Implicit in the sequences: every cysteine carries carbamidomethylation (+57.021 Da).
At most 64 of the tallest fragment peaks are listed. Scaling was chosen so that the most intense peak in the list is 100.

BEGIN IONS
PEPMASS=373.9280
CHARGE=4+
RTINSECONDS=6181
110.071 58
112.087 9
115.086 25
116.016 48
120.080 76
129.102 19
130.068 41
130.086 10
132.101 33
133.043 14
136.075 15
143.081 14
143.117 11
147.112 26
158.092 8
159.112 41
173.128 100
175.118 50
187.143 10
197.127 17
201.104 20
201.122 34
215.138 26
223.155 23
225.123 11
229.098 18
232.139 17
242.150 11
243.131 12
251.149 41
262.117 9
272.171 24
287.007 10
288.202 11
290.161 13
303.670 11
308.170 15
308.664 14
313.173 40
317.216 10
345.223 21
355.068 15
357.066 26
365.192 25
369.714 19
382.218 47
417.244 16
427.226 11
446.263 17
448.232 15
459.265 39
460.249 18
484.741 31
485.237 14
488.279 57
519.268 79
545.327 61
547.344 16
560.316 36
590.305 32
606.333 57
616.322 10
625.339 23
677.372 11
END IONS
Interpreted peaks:
110.071: immonium H
488.279: y4
175.118: y1
251.149: b2
313.173: y5++
484.741: y8++
365.192: b4
223.155: a2
625.339: y5
369.714: y6++
417.244: y3
308.170: b3
133.043: immonium C(cam)
290.161: b3-H2O
427.226: y7++
112.087: immonium R-NH3
158.092: y1-NH3
Leading candidate: HIGGCDDLHALER
ID confidence: 99%
Molecular formula: C61H97N21O21S
Calculated monoisotopic mass: 1491.6889 Da
Matched intensity: 27%
Bond coverage: 10 of 12
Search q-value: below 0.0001
Precursor neutral mass: 1491.683 Da
Order not fixed by the main ion series: H1-I2, L11-E12

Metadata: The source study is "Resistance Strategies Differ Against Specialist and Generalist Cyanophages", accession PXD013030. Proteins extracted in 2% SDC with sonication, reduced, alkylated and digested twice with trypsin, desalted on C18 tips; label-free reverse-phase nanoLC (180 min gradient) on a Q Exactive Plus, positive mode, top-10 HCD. Experimental condition: organism: Synechococcus; treatment: cyanophage infection. Proteins were digested with trypsin. Peptides were fragmented with HCD.